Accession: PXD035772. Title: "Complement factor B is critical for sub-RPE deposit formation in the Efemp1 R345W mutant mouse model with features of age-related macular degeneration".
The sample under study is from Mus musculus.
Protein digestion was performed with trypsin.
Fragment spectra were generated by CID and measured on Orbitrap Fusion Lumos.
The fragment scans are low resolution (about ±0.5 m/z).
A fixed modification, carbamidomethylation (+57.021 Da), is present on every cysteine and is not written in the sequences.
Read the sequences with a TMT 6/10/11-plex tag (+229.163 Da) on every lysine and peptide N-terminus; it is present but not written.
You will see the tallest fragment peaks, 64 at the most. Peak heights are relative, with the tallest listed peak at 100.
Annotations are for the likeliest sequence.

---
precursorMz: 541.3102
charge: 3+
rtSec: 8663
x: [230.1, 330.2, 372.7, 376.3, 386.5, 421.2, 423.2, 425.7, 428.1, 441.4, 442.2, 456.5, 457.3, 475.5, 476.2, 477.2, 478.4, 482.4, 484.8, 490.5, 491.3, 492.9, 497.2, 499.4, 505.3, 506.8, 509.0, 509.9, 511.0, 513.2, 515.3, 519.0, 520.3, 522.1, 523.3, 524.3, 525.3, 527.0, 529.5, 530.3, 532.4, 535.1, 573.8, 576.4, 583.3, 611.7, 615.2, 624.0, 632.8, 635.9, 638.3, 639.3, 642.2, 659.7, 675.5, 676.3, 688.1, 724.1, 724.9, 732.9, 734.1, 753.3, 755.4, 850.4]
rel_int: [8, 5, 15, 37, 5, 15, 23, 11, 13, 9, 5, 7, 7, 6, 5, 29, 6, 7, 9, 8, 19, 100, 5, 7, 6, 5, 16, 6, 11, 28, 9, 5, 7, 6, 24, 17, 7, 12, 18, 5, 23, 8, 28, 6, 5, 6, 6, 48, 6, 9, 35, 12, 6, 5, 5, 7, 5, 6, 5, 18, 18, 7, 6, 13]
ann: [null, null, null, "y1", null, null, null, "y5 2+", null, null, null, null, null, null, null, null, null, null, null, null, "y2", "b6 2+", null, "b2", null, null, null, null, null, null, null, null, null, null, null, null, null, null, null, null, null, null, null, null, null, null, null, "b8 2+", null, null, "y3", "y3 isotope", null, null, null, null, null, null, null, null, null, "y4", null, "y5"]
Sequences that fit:
- RLCLPDFDK, almost certain, 99%
Monoisotopic mass: 1620.9063 Da
Precursor error: +1.5 ppm
Observed mass: 1620.909 Da
Order not shown by the fragments: R1-L2, C3-L4